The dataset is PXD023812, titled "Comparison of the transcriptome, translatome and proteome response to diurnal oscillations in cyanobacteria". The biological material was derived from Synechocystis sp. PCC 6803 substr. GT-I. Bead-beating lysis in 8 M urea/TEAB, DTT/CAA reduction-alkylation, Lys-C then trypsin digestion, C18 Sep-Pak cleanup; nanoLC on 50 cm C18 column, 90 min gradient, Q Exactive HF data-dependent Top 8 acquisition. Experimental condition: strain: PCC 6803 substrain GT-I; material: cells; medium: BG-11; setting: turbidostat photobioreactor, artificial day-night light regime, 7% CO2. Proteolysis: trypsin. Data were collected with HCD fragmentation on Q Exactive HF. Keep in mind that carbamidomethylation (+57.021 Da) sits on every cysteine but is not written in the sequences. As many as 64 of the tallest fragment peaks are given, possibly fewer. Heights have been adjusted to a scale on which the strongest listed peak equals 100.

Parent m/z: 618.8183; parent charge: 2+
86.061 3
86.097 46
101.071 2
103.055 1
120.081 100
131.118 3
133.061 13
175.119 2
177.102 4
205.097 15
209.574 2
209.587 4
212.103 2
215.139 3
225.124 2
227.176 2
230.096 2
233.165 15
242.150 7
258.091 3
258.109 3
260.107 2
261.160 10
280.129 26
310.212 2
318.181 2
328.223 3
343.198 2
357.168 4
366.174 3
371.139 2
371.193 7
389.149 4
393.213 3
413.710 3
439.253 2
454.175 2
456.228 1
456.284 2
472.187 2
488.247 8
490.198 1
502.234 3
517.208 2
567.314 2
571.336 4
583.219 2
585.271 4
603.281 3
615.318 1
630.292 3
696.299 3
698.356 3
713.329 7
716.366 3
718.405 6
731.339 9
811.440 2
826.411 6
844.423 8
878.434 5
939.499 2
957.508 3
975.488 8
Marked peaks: 133.061: y2, 280.129: y3, 393.213: y4, 242.150: b2, 371.193: b3, 502.234: b4, 630.292: b5, 731.339: b6, 844.423: b7, 957.508: b8, 225.124: b2-NH3, 713.329: b6-H2O, 826.411: b7-H2O, 939.499: b8-H2O, 343.198: a3, 177.102: int FG-CO, 205.097: int FG, 215.139: int TL, 227.176: int LL, 233.165: int LF-CO, 258.109: int QE, 260.107: int MQ, 261.160: int LF, 310.212: int TLL-H2O, 318.181: int LFG, 328.223: int TLL, 371.139: int QEM-H2O, 389.149: int QEM, 456.284: int QTLL, 490.198: int EMQT, 517.208: int QEMQ, 86.097: imm(L/I), 101.071: imm(Q), 120.081: imm(F)
Possible sequences:
#1 LQEMQTLLFGG [99%]
Elemental formula: C55H89N13O17S
Precursor mass error: +0.0 ppm
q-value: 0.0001
Protein: Slr1301 protein (slr1301, P72839)
Residues: 525-535
Taxon: Synechocystis sp.
Observed mass: 1235.622 Da